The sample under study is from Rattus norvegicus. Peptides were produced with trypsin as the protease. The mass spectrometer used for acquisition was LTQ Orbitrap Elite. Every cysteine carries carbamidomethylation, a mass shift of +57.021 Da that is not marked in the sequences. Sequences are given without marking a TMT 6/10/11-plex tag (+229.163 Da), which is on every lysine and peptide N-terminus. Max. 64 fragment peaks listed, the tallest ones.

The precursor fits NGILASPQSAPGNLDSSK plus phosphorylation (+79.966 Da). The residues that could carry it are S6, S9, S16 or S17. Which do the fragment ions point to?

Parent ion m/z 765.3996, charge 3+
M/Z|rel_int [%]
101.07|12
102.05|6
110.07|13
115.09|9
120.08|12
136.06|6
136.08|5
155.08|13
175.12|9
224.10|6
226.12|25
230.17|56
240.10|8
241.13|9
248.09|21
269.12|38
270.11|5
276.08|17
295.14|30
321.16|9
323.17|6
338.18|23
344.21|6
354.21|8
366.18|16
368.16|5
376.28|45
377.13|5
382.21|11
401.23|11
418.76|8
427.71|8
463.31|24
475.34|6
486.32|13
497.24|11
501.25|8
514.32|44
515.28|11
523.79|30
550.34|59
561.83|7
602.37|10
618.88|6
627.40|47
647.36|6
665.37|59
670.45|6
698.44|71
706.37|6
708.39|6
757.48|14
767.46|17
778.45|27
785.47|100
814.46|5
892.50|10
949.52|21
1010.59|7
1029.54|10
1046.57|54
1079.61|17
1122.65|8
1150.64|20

Looking at b(6) at 785.47 and b(8) at 1010.59, the match is with S9, not with S6. Ion(s) y(3) at 550.34, y(4) at 665.37 and y(8) at 1046.57: match for S9, no match for S16. y(3) at 550.34, y(4) at 665.37 and y(8) at 1046.57: consistent with S9, not with S17. site: S9 | peptide: NGILASPQS[Phospho]APGNLDSSK.

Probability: 0.99
Marked peaks:
101.07	Q immonium
155.08	int PG
226.12	int PQ
230.17	whole tag
269.12	int PGN
344.21	b(1)
376.28	y(1)
382.21	int PGNL
401.23	b(2)
463.31	y(2)
486.32	a(3)
497.24	int PGNLD
514.32	b(3)
515.28	y(8)-NH3 2+
523.79	y(8) 2+
550.34	y(3)
627.40	b(4)
647.36	y(4)-H2O
665.37	y(4)
670.45	a(5)
698.44	b(5)
706.37	y(12)-H3PO4 2+
757.48	a(6)
767.46	b(6)-H2O
778.45	y(5)
785.47	b(6)
892.50	y(6)
949.52	y(7)
1010.59	b(8)
1029.54	y(8)-NH3
1046.57	y(8)
1079.61	b(9)-H3PO4
1150.64	b(10)-H3PO4